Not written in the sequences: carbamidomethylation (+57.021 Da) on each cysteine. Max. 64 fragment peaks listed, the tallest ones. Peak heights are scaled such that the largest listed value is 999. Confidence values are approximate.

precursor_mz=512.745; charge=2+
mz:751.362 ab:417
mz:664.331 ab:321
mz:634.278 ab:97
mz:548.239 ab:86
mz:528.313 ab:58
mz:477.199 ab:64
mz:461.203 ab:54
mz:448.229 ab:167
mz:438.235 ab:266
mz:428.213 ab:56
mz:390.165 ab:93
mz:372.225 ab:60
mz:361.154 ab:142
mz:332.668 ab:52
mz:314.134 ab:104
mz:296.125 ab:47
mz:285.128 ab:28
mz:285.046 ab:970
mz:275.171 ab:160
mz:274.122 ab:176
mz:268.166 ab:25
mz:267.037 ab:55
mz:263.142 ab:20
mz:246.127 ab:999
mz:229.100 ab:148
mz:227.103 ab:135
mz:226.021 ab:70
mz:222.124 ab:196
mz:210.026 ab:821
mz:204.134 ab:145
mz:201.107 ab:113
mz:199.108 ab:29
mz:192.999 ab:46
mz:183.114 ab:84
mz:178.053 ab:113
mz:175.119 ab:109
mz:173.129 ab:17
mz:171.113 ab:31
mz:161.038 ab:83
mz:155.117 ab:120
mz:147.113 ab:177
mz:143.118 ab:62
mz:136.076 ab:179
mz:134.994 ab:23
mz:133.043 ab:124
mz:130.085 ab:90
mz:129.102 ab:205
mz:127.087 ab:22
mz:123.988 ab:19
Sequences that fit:
* CLSPEYAGK (strong)
Modified residues: only the fixed ones
Theoretical neutral mass: 1023.4695 Da
Backbone bonds with an ion: 6 of 8
Protein match: Inner nuclear membrane protein Man1 (LEMD3, Q9Y2U8)
Organism: Homo sapiens
Peaks accounted for: [(147.113, "y1"), (204.134, "y2"), (275.171, "y3"), (438.235, "y4"), (664.331, "y6"), (332.668, "y6²⁺"), (751.362, "y7"), (274.122, "b2"), (361.154, "b3"), (129.102, "y1-H2O"), (130.085, "y1-NH3"), (133.043, "a1"), (246.127, "a2"), (199.108, "PE-CO internal"), (227.103, "PE internal"), (296.125, "SPE-H2O internal"), (314.134, "SPE internal"), (390.165, "PEY internal"), (461.203, "PEYA internal"), (477.199, "SPEY internal"), (136.076, "imm(Y)")]

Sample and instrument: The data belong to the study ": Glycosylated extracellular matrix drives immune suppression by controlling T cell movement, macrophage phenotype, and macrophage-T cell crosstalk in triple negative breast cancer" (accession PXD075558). Species: Homo sapiens. Protease: trypsin. Instrument: Q Exactive.